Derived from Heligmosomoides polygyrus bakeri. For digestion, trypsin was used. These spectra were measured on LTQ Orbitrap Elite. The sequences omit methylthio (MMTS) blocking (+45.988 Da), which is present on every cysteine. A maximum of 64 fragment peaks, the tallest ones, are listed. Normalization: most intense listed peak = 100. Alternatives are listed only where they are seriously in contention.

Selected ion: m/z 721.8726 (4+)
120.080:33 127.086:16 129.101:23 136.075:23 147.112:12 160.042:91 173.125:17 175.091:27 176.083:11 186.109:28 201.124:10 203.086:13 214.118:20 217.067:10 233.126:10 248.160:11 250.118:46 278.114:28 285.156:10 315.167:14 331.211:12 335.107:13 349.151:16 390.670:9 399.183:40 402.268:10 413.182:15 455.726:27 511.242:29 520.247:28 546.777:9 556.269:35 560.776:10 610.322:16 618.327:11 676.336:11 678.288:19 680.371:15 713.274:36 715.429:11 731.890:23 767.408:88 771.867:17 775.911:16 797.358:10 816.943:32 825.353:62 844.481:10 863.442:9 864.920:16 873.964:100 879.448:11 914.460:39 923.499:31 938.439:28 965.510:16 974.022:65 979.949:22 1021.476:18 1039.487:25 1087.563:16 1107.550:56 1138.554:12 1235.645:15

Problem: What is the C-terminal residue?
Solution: Residue: lysine (K).

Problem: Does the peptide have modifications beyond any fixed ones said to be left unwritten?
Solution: No reportable modification.

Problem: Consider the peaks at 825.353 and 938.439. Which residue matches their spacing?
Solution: The two peaks differ by 113.086; this matches leucine or isoleucine (L/I), residue mass 113.084.

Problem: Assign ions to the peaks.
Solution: immonium F = 120.080, y1-H2O = 129.101, immonium Y = 136.075, y1 = 147.112, internal TV = 201.124, internal VN = 214.118, y2 = 248.160, internal NVA = 285.156, internal TVN = 315.167, b6²⁺ = 413.182, b8-H2O²⁺ = 511.242, b8²⁺ = 520.247, b9-H2O²⁺ = 560.776, y5 = 610.322, y10²⁺ = 618.327, b11²⁺ = 676.336, b5 = 678.288, y12²⁺ = 731.890, y13²⁺ = 767.408, a6 = 797.358, y14²⁺ = 816.943, b6 = 825.353, y15²⁺ = 873.964, y16²⁺ = 923.499, b7 = 938.439, y17-NH3²⁺ = 965.510, y17²⁺ = 974.022, b8-H2O = 1021.476, b8 = 1039.487, y9 = 1107.550, b9 = 1138.554, y10 = 1235.645

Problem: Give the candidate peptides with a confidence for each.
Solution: YDRDQFITVNVANIKPDWVSQFTK
Probability correct: 0.99